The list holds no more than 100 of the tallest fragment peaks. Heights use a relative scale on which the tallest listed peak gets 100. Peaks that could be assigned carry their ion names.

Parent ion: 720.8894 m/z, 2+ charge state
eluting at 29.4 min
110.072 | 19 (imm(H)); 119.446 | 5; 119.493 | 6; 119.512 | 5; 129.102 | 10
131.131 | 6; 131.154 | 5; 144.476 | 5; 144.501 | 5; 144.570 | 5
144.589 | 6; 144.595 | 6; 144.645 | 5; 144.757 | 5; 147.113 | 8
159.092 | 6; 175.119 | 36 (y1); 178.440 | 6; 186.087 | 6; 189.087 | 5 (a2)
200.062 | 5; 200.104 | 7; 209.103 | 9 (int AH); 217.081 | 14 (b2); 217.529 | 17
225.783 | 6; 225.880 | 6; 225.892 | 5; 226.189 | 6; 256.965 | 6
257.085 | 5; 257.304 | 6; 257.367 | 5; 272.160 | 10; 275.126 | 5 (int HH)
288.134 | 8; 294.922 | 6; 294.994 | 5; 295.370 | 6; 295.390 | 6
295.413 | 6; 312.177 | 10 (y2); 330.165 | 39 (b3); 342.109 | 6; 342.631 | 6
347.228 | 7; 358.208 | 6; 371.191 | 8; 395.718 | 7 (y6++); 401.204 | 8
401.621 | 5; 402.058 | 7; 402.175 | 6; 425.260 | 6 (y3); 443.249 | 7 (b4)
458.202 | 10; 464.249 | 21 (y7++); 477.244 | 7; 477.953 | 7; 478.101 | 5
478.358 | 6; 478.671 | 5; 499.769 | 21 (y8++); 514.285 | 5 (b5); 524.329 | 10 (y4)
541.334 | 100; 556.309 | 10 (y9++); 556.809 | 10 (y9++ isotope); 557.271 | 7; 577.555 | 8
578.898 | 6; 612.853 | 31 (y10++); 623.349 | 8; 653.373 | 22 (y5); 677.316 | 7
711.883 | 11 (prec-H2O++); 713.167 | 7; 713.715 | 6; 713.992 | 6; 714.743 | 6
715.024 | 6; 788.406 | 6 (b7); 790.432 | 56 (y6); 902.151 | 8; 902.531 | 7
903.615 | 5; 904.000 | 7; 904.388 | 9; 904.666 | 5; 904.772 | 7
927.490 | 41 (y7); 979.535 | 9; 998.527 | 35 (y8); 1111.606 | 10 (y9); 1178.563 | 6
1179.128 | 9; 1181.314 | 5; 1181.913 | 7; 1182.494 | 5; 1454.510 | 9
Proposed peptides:
* TDIIAHHEVLHR (confident)
Elemental formula: C63H101N21O18
Precursor error: +0.6 ppm
Matched intensity: 43%
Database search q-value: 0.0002
Protein: serine--tRNA ligase (A0A0F7SQZ0)
Position in protein: 144-155
Taxon: Phaffia rhodozyma

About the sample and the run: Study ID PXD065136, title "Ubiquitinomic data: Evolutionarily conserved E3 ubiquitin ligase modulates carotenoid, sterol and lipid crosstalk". Organism of origin: Phaffia rhodozyma. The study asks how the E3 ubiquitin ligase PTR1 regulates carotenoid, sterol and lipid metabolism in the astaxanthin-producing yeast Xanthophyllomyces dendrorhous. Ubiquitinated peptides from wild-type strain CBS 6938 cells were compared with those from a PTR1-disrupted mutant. Digestion enzyme: trypsin. Spectra were recorded on Q Exactive HF-X using HCD fragmentation.